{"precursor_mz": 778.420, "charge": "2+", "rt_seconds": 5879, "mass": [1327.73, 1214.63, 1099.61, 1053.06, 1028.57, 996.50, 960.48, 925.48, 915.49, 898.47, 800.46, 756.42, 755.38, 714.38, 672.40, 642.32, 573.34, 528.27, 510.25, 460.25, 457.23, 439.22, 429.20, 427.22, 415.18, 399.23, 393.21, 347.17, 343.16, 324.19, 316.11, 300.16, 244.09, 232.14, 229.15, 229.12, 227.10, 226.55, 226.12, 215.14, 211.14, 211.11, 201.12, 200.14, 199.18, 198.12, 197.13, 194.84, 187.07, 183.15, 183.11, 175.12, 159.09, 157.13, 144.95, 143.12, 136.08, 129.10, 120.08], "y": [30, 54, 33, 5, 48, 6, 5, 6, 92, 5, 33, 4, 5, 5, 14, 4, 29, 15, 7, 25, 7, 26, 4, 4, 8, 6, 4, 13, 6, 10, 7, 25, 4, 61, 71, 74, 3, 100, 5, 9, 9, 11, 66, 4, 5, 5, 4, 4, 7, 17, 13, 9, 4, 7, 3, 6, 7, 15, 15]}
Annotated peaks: y1 +R at 175.12, y2 +G at 232.14, y3 +D at 347.17, y4 +L at 460.25, y5 +I at 573.34, y6 +V at 672.40, y7 +Q at 800.46, y8 +D at 915.49, y9 +I at 1028.57, y10 +A at 1099.61, y11 +D at 1214.63, y12 +L at 1327.73, b2 +EV at 229.12, b4 +LD at 457.23, b5 +A at 528.27, y8-17 at 898.47, b2-18 at 211.11, b3-18 at 324.19, b4-18 at 439.22, b5-18 at 510.25, a2 at 201.12, int DA at 187.07, int DQ at 244.09, int LDA at 300.16, int DQV at 343.16, int DAID at 415.18
Leading candidate: EVLDAIDQVILDGR - 99%
PTMs: none
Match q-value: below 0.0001
Protein match: PLP-dependent enzyme possibly involved in cell wall biogenesis (Ferpe_0596, H9UB33)

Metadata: Sample organism: Fervidobacterium pennivorans DSM 9078. Sample details: strain: DSM 9078; genome: CP003260. The digesting enzyme was trypsin. The mass spectrometer was Orbitrap Exploris 480.